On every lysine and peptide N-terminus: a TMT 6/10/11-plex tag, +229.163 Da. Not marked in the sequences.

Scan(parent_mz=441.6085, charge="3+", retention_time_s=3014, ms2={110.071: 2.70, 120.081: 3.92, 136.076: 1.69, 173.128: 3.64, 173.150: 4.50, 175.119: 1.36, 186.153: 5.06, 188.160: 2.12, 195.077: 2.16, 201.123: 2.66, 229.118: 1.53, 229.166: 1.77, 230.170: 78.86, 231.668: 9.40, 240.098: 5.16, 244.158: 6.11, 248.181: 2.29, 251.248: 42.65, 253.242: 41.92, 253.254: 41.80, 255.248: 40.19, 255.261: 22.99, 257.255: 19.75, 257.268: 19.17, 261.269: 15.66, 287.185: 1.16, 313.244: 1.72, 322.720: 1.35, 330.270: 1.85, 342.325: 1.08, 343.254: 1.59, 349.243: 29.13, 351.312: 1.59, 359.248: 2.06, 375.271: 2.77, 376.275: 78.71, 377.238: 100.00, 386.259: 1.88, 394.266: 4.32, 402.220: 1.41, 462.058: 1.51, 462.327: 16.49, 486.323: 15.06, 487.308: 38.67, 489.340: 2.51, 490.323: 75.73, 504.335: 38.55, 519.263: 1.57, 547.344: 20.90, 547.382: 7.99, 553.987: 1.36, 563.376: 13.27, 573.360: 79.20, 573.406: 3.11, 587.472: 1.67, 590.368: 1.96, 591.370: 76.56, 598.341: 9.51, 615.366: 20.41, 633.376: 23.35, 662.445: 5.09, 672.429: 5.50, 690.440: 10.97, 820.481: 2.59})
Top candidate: FITVEQK
P(correct): 0.99
PTMs: only the fixed ones | Chemical formula: C56[13C]8H105N11[15N]2O16 | Intensity explained: 67% | Bond coverage: 6 of 6 | From protein: Uncharacterized protein (KIW84_074098, A0A9D4VSV0) | Species: Pisum sativum | Neutral mass: 1321.804 Da | Stretches of unproven order: none
Peak assignments:
376.275 → y1
504.335 → y2
633.376 → y3
377.238 → b1
490.323 → b2
591.370 → b3
690.440 → b4
359.248 → y1-NH3
486.323 → y2-H2O
487.308 → y2-NH3
244.158 → y2-NH3++
615.366 → y3-H2O
573.360 → b3-H2O
672.429 → b4-H2O
349.243 → a1
462.327 → a2
563.376 → a3
662.445 → a4
173.128 → internal TV-CO
201.123 → internal TV
229.118 → internal VE
120.081 → imm. F
230.170 → cleaved tag

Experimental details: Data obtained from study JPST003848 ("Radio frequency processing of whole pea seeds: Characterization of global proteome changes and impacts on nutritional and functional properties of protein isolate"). Sample origin: Lathyrus oleraceus subsp. oleraceus. Recorded for this sample: material: seed protein isolate. The proteins were cleaved with trypsin. Data were collected on Q Exactive.